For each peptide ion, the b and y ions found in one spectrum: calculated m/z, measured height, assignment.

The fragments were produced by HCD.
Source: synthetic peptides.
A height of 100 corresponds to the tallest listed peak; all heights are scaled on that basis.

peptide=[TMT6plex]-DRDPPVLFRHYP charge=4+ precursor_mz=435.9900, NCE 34
116.071 (int. 35) y1
251.153 (int. 8) b2^2+
279.134 (int. 5) y2
308.666 (int. 100) b3^2+
345.197 (int. 5) b1
357.193 (int. 16) b4^2+
405.719 (int. 7) b5^2+
442.589 (int. 13) b9^3+
455.253 (int. 8) b6^2+
466.261 (int. 1) y7^2+
488.275 (int. 13) b10^3+
511.795 (int. 5) b7^2+
514.787 (int. 4) y8^2+
542.630 (int. 4) b11^3+
563.314 (int. 4) y9^2+
585.329 (int. 4) b8^2+
616.325 (int. 6) b3
663.380 (int. 9) b9^2+
719.362 (int. 3) y5
832.446 (int. 3) y6
931.515 (int. 1) y7
1028.568 (int. 6) y8

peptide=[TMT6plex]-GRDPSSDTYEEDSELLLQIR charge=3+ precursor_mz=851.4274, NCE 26
175.119 (int. 17) y1
279.664 (int. 60) b3^2+
288.203 (int. 8) y2
416.262 (int. 12) y3
472.735 (int. 100) b7^2+
523.259 (int. 12) b8^2+
529.346 (int. 15) y4
558.320 (int. 23) b3
604.791 (int. 17) b9^2+
642.430 (int. 16) y5
669.312 (int. 33) b10^2+
733.833 (int. 25) b11^2+
755.514 (int. 16) y6
791.347 (int. 87) b12^2+
834.863 (int. 5) b13^2+
884.556 (int. 11) y7
899.384 (int. 26) b14^2+
955.926 (int. 20) b15^2+
971.588 (int. 27) y8
997.981 (int. 14) y17^2+
1012.468 (int. 20) b16^2+
1069.010 (int. 10) b17^2+
1086.615 (int. 9) y9
1133.040 (int. 6) b18^2+
1133.545 (int. 11) y19^2+
1189.582 (int. 6) b19^2+
1215.658 (int. 11) y10
1608.812 (int. 6) y13

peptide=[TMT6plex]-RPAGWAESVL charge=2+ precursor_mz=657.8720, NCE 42
132.102 (int. 11) y1
231.170 (int. 13) y2
386.271 (int. 17) b1
399.235 (int. 18) b5^2+
434.753 (int. 29) b6^2+
499.274 (int. 100) b7^2+
542.790 (int. 52) b8^2+
554.361 (int. 2) b3
592.325 (int. 6) b9^2+
611.383 (int. 6) b4
797.462 (int. 11) b5
868.499 (int. 13) b6
997.542 (int. 21) b7
1084.574 (int. 11) b8

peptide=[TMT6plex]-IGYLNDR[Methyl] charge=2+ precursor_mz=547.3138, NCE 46
189.135 (int. 100) y1
304.162 (int. 6) y2
343.254 (int. 16) b1
400.276 (int. 42) b2
418.204 (int. 4) y3
531.289 (int. 3) y4
563.339 (int. 33) b3
676.423 (int. 5) b4
694.352 (int. 1) y5
751.373 (int. 8) y6
790.466 (int. 1) b5
905.493 (int. 2) b6

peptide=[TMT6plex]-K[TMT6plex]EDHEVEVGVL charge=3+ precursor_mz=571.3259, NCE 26
132.102 (int. 9) y1
231.170 (int. 5) y2
288.192 (int. 1) y3
416.252 (int. 4) b3^2+
484.782 (int. 5) b4^2+
549.303 (int. 18) b5^2+
598.837 (int. 15) b6^2+
663.359 (int. 40) b7^2+
712.893 (int. 15) b8^2+
741.404 (int. 100) b9^2+
790.938 (int. 12) b10^2+
831.498 (int. 2) b3

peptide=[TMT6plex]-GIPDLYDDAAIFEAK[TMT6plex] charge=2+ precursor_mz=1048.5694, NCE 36
287.192 (int. 59) b1
376.276 (int. 37) y1
400.276 (int. 100) b2
447.313 (int. 34) y2
576.355 (int. 20) y3
612.355 (int. 62) b4
723.424 (int. 45) y4
725.440 (int. 17) b5
836.508 (int. 17) y5
888.503 (int. 9) b6
907.545 (int. 15) y6
978.582 (int. 28) y7
1003.530 (int. 19) b7
1093.609 (int. 24) y8
1118.557 (int. 26) b8
1189.594 (int. 9) b9
1208.636 (int. 13) y9
1260.631 (int. 18) b10
1371.699 (int. 13) y10
1373.715 (int. 11) b11
1484.783 (int. 17) y11
1649.826 (int. 4) b13
1696.863 (int. 38) y13

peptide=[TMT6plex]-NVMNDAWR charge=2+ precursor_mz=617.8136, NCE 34
175.119 (int. 66) y1
344.213 (int. 29) b1
361.198 (int. 5) y2
432.235 (int. 100) y3
443.282 (int. 26) b2
547.262 (int. 4) y4
574.322 (int. 17) b3
661.305 (int. 6) y5
688.365 (int. 9) b4
792.346 (int. 13) y6
803.392 (int. 87) b5
874.429 (int. 47) b6
891.414 (int. 13) y7
1060.508 (int. 9) b7

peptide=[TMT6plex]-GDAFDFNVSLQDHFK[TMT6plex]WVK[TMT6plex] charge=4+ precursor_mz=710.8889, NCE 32
376.276 (int. 20) y1
434.941 (int. 20) y6^3+
473.256 (int. 10) b3
475.344 (int. 10) y2
509.844 (int. 30) y4^2+
553.664 (int. 10) y9^3+
582.675 (int. 20) y10^3+
583.379 (int. 30) y5^2+
620.324 (int. 20) b4
651.908 (int. 50) y6^2+
661.423 (int. 10) y3
709.421 (int. 30) y7^2+
727.377 (int. 20) b15^3+
735.351 (int. 90) b5
773.451 (int. 50) y8^2+
829.993 (int. 30) y9^2+
873.509 (int. 100) y10^2+
882.419 (int. 30) b6
923.043 (int. 10) y11^2+
996.462 (int. 40) b7

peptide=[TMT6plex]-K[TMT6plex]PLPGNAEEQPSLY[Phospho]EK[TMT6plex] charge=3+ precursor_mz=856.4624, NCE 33
294.218 (int. 6) b1^2+
376.276 (int. 15) y1
399.286 (int. 15) b3^2+
431.220 (int. 6) y4^2+
447.812 (int. 1) b4^2+
474.736 (int. 4) y5^2+
476.323 (int. 4) b5^2+
505.318 (int. 14) y2
523.262 (int. 75) y6^2+
533.345 (int. 17) b6^2+
568.863 (int. 20) b7^2+
587.291 (int. 2) y7^2+
587.428 (int. 25) b1
633.385 (int. 45) b8^2+
697.906 (int. 60) b9^2+
748.348 (int. 18) y3
761.935 (int. 100) b10^2+
797.565 (int. 16) b3
810.461 (int. 3) b11^2+
853.978 (int. 5) b12^2+
861.432 (int. 11) y4
885.911 (int. 5) y13^2+
948.464 (int. 14) y5
1032.034 (int. 1) b14^2+
1045.517 (int. 64) y6
1065.682 (int. 5) b6
1136.719 (int. 3) b7
1265.762 (int. 4) b8
1302.618 (int. 1) y8
1394.804 (int. 8) b9
1522.863 (int. 12) b10

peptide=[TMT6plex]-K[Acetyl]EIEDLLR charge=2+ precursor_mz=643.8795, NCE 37
175.119 (int. 70) y1
288.203 (int. 6) y2
386.226 (int. 5) b4^2+
400.276 (int. 20) b1
401.287 (int. 74) y3
443.740 (int. 6) b5^2+
516.314 (int. 16) y4
529.318 (int. 25) b2
642.402 (int. 13) b3
645.357 (int. 3) y5
758.441 (int. 15) y6
771.445 (int. 18) b4
886.472 (int. 100) b5
887.483 (int. 47) y7
999.556 (int. 33) b6
1112.640 (int. 14) b7

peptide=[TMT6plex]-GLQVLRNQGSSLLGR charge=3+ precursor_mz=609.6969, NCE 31
175.119 (int. 50) y1
448.798 (int. 50) b6^2+
528.334 (int. 25) b3
627.403 (int. 50) b4
685.391 (int. 50) b11^2+
689.394 (int. 50) y7
740.487 (int. 25) b5
741.933 (int. 100) b12^2+
798.475 (int. 75) b13^2+
826.986 (int. 50) b14^2+
931.496 (int. 50) y9